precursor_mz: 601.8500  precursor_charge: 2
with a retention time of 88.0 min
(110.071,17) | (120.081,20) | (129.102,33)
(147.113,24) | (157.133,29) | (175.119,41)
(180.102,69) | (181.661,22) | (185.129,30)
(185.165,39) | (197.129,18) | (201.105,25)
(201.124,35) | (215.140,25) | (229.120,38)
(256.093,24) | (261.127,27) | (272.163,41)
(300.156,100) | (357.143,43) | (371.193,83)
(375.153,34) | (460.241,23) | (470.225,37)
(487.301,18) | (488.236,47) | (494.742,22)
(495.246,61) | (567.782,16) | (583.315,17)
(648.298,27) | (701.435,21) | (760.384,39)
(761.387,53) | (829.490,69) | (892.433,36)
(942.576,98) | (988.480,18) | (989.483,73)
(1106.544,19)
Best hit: IM(+15.99)LGATIAQLR - firm
Modified residues: oxidation on M2
Molecular formula: C52H95N15O15S
Theoretical neutral mass: 1201.6853 Da
Error: +0.1 ppm
Explained intensity: 19%
Cleavages seen: 5 of 10
Source protein: Carbamoyl phosphate synthase large chain (carB, P9WPK3)
Position in protein: 882-892
Matched peaks:
| m/z | ion |
|---|---|
| 175.119 | y1 |
| 197.129 | b2-CH4SO |
| 261.127 | b2 |
| 487.301 | y4 |
| 701.435 | y6 |
| 829.490 | y8 |
| 942.576 | y9 |

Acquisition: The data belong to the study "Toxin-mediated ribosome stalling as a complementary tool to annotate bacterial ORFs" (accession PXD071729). This one is from Mycobacterium tuberculosis H37Rv. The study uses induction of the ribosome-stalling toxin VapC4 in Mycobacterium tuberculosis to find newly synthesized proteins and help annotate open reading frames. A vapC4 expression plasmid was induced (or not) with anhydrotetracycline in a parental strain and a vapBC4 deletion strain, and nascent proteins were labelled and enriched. Peptides were produced with trypsin as the protease. Instrument: Orbitrap Eclipse.